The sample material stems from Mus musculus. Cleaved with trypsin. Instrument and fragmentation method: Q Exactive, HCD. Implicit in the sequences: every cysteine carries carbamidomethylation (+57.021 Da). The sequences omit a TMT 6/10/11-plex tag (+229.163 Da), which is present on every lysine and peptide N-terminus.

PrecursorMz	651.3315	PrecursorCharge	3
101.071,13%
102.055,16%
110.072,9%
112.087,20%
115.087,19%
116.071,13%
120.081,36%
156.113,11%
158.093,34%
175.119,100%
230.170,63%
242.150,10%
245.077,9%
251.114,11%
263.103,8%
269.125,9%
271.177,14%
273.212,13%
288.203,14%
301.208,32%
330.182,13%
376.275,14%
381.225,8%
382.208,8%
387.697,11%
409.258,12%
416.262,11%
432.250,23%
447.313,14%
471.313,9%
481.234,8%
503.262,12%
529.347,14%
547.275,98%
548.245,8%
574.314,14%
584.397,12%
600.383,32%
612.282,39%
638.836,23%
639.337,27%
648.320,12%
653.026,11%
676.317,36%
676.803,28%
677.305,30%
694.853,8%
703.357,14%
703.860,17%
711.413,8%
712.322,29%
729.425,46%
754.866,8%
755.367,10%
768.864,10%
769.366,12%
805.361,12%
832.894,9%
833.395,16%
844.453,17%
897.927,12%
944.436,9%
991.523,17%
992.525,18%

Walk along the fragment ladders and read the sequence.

The 3+ precursor at m/z 651.3315 corresponds to a neutral mass of 1950.973 Da.

Starting from water plus a proton (19.018), the y series reads from the C-terminus:
y1 175.119: +156.101 = R
y2 288.203: +113.084 = L/I
y3 416.262: +128.059 = Q
y4 529.347: +113.085 = L/I
y5 600.383: +71.036 = A
y6 729.425: +129.042 = E
y7 844.453: +115.028 = D
y8 991.523: +147.070 = F
MH+ exceeds the last y ion by 960.46, corresponding to a stretch of undetermined residues

b ions in order from the N-terminus, measured from a proton (1.007):
b1 301.208: +300.201 = A with the terminal +229.16
b2 432.250: +131.042 = M
b3 547.275: +115.025 = D
b4 676.317: +129.042 = E
b5 805.361: +129.044 = E

Between the cleavages of b 805.361 and y 991.523, by the precursor mass: 156.10 = R

This spectrum was matched to AMDEERFDEAIQLR, which has a computed mass of 1950.967 Da. The ladders do not distinguish L from I.

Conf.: 0.99
Assignments: {"immonium Q": 101.071, "immonium E": 102.055, "immonium R-NH3": 112.087, "immonium F": 120.081, "y(1)-NH3": 158.093, "y(1)": 175.119, "intact tag": 230.170, "internal IQ": 242.150, "internal DE": 245.077, "internal FD": 263.103, "y(2)-NH3": 271.177, "a(1)": 273.212, "y(2)": 288.203, "b(1)": 301.208, "y(3)": 416.262, "b(2)": 432.250, "b(6)^2": 481.234, "y(4)": 529.347, "b(3)": 547.275, "internal ERFD": 548.245, "y(9)^2": 574.314, "y(5)": 600.383, "b(8)^2": 612.282, "y(10)^2": 638.836, "y(10)^2+i": 639.337, "a(4)": 648.320, "b(4)": 676.317, "b(9)^2": 676.803, "b(9)^2+i": 677.305, "y(11)^2": 703.357, "y(11)^2+i": 703.860, "y(6)-H2O": 711.413, "b(10)^2": 712.322, "y(6)": 729.425, "b(11)^2": 768.864, "b(11)^2+i": 769.366, "b(5)": 805.361, "b(12)^2": 832.894, "b(12)^2+i": 833.395, "y(7)": 844.453, "b(6)-NH3": 944.436, "y(8)": 991.523, "y(8)+i": 992.525}